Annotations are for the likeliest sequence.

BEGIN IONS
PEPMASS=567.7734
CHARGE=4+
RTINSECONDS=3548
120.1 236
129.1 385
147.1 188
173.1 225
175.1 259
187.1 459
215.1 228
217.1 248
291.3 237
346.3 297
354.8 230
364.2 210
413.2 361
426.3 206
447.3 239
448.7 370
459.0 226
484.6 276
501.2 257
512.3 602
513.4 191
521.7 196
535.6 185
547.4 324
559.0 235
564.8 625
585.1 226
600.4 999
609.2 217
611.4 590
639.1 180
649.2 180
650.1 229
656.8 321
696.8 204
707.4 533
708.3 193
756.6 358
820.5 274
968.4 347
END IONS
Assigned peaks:
147.1 y1
364.2 y3
501.2 y4
968.4 y8
484.6 y8(2+)
564.8 y9(2+)
600.4 y10(2+)
656.8 y11(2+)
707.4 y12(2+)
413.2 b4
512.3 b5
611.4 b6
354.8 b7(2+)
535.6 b10(2+)
129.1 y1-H2O
820.5 y14-H2O(2+)
120.1 imm. F
513.4 b5 13C
Suggested sequence: GQKVVVPFTIAC[Carbamidomethyl]GSC[Carbamidomethyl]YHC[Carbamidomethyl]GK, probability 99%
Modified residues: carbamidomethylation on C12, carbamidomethylation on C15 and carbamidomethylation on C18
Formula: C98H154N28O28S3
Monoisotopic mass: 2267.0650 Da
Precursor mass error: -0.2 ppm
Bond coverage: 12 of 19

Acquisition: The study's record names Rhizobium sp. Leaf68 and Sphingomonas sp. Leaf257. Digestion enzyme: trypsin. For these measurements the instrument was Orbitrap Fusion and fragmentation was done by HCD. Expect fragment mass errors of up to 0.5 m/z.